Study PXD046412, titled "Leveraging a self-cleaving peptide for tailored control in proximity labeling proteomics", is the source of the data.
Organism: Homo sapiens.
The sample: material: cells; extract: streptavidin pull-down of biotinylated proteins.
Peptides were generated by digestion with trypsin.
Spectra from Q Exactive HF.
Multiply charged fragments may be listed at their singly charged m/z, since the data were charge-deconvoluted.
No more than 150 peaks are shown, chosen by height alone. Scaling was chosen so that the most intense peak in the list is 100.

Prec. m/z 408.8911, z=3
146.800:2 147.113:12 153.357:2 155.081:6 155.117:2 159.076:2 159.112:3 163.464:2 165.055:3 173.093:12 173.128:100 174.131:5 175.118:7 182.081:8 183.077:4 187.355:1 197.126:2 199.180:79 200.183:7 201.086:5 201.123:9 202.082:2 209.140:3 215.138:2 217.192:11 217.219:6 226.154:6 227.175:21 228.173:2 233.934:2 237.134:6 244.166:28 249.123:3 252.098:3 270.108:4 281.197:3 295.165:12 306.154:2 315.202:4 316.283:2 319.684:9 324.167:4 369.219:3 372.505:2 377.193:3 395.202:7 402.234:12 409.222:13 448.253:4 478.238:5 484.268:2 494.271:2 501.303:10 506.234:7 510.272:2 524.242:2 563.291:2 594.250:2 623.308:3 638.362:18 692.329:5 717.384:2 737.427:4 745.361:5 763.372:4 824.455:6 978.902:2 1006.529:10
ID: SIEASVHVSAPK
Confidence in the match: 0.99
Modified residues: none
Molecular formula: C53H89N15O18
Error: +0.4 ppm
Share of listed intensity explained: 53%
Bonds covered: 10 of 11
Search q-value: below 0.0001
Species: Homo sapiens
Precursor neutral mass: 1223.651 Da
Residues whose order the peaks leave open: S1-I2
What each peak is: y1 +K at 147.113; y2 +P at 244.166; y3 +A at 315.202; y4 +S at 402.234; y5 +V at 501.303; y6 +H at 638.362; y6++ at 319.684; y7 +V at 737.427; y7++ at 369.219; y8 +S at 824.455; y9++ +A at 448.253; b2 +SI at 201.123; y2-H2O at 226.154; y10-H2O at 1006.529; a2 at 173.128; int(AS) at 159.076; int(EA-CO) at 173.093; int(EA-H2O) at 183.077; int(EA) at 201.086; int(VH-CO) at 209.140; int(VH) at 237.134; int(SVH-H2O) at 306.154; int(SVH) at 324.167; int(ASVH) at 395.202; a2 M+1 at 174.131